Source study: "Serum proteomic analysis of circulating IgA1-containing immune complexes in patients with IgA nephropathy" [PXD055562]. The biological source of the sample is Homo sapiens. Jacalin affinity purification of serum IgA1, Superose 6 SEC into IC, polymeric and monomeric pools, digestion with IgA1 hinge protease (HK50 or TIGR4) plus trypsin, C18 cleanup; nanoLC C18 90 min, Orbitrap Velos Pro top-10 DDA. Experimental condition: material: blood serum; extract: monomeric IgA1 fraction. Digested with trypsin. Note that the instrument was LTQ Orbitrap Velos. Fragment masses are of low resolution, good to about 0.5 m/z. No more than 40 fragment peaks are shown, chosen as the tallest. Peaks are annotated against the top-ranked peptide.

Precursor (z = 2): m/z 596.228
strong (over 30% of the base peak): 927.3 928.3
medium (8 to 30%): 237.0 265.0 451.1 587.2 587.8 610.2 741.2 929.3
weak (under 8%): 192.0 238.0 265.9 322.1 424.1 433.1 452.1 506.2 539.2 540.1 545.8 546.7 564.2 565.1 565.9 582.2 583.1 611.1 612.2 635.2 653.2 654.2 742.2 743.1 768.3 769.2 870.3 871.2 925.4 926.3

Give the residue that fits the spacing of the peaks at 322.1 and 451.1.
For a gap of 129.0, the match is glutamate (E), with residue mass 129.0.

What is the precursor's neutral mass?
1190.441 Da; that is (m/z − 1.00728) times 2.

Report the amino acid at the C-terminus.
Lysine, i.e. K.

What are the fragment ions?
237.0  a2
265.0  b2
322.1  b3
424.1  y4
433.1  b4-H2O
451.1  b4
452.1  b4 13C
539.2  y5
540.1  y5 13C
545.8  y10(2+)
564.2  b5-H2O
582.2  b5
583.1  b5 13C
587.2  precursor-H2O(2+)
610.2  y6
611.1  y6 13C
635.2  b6-H2O
653.2  b6
654.2  b6 13C
741.2  y7
742.2  y7 13C
768.3  b7
769.2  b7 13C
870.3  y8
871.2  b8
927.3  y9
928.3  y9 13C

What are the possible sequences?
TYGEMADCCAK
Confidence: 99%

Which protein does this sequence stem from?
Albumin (ALB, P02768), residues 107 to 117.

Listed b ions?
b2, b3, b4, b5, b6, b7 and b8.

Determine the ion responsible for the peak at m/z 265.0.
Ion: b2. m/z: 265.0. Corresponds to the first 2 residues (TY), charge 1+.

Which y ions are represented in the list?
y4, y5, y6, y7, y8, y9 and y10.